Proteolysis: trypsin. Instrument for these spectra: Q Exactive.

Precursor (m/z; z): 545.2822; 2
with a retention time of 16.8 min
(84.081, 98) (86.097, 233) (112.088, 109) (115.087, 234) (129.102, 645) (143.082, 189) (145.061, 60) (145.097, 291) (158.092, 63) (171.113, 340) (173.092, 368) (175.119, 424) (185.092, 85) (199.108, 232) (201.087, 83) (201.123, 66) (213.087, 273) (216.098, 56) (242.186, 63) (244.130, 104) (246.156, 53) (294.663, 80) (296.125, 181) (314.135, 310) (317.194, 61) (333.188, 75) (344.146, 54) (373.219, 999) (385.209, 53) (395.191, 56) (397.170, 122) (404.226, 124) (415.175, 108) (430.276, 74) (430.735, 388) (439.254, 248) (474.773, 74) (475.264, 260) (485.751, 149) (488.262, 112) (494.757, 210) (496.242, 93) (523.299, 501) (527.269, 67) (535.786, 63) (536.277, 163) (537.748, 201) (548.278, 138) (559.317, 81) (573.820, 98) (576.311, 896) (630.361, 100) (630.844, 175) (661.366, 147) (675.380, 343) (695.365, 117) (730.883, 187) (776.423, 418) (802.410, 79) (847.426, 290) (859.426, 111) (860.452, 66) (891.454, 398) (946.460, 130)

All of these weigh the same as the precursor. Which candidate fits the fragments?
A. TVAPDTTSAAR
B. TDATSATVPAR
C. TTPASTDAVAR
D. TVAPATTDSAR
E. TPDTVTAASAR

Option E.

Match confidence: near certain, 99%
Matched peaks: 112.09 imm R-NH3; 158.09 y1-NH3; 171.11 a2; 175.12 y1; 199.11 b2; 244.13 int(TAA); 246.16 y2; 296.13 b3-H2O; 314.14 b3; 333.19 y3; 397.17 b4-H2O; 404.23 y4; 475.26 y5; 485.75 y10-H2O²⁺; 494.76 y10²⁺; 496.24 b5-H2O; 536.28 precursor-H2O²⁺; 576.31 y6; 675.38 y7; 776.42 y8; 891.45 y9